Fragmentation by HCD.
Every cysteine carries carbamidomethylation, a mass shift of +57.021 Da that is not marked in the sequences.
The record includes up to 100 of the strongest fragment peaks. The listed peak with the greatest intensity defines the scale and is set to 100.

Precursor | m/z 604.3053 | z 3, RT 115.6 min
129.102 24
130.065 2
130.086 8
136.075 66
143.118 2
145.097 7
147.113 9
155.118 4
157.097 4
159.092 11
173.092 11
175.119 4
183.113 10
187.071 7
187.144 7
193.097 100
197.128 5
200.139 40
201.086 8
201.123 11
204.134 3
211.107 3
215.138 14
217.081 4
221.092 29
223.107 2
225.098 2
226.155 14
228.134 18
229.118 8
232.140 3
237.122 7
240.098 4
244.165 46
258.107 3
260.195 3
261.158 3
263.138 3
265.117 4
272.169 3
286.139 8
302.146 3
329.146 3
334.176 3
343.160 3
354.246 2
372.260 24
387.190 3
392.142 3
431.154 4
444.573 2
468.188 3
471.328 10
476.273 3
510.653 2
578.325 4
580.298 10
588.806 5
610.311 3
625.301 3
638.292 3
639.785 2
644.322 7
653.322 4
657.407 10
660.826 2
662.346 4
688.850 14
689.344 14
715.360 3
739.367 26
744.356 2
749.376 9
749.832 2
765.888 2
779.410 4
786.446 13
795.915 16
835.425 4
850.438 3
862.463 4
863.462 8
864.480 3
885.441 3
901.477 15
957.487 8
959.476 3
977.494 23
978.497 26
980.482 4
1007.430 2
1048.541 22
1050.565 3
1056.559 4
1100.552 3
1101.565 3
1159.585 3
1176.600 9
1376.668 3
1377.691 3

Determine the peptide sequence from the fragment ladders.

Precursor: m/z 604.3053; charge: 3+; neutral mass: 1809.894 Da.

y ions, from the C-terminus, starting at water plus a proton (19.018):
y1 147.113: +128.095 = K
y2 244.165: +97.052 = P
y3 372.260: +128.095 = K
y4 471.328: +99.068 = V
y5 657.407: +186.079 = W
y6 786.446: +129.039 = E
y7 901.477: +115.031 = D
y8 1048.541: +147.064 = F
y9 1176.600: +128.059 = Q
y11 1376.668: +200.068 = a gap that may be A + E (this step gives no order)
Beyond the last y ion, up to the whole peptide (MH+): 434.23 = residues left unassigned

From the N-terminus, the b series, with one proton (1.007) as its origin:
b2 221.092: +220.085 = a gap that may be G + Y (this step gives no order)
b3 334.176: +113.084 = L/I

Joining the ladders at b 334.176 and y 1376.668: 101.06 = T

Partial sequence: (220.085 Da)LT(200.068 Da)QFDEWVKPK. L = Leu or Ile.

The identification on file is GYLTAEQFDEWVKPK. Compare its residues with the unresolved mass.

220.085: GY, 220.085 by calculation
200.068: AE, 200.080 by calculation
Its calculated mass is 1809.894 Da, and the precursor gives 1809.894.

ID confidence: near certain, 99%
Fragment assignments:
mz,ion
193.097,a(2)
136.075,Imm-Y
244.165,y(2)
221.092,b(2)
739.367,y(12) 2+
372.260,y(3)
129.102,y(1)-H2O
1048.541,y(8)
795.915,y(13) 2+
901.477,y(7)
688.850,y(11) 2+
215.138,internal LT
226.155,y(2)-H2O
786.446,y(6)
173.092,internal TA
159.092,Imm-W
657.407,y(5)
580.298,y(9)-NH3 2+
471.328,y(4)
147.113,y(1)
1176.600,y(9)
201.086,internal AE
130.086,y(1)-NH3
187.144,internal LT-CO
145.097,internal TA-CO
644.322,y(10)-H2O 2+
588.806,y(9) 2+
197.128,internal LT-H2O
653.322,y(10) 2+
240.098,internal EQ-H2O
431.154,internal DEW
334.176,b(3)
258.107,internal EQ
329.146,internal AEQ
1376.668,y(11)
392.142,internal FDE
1159.585,y(9)-NH3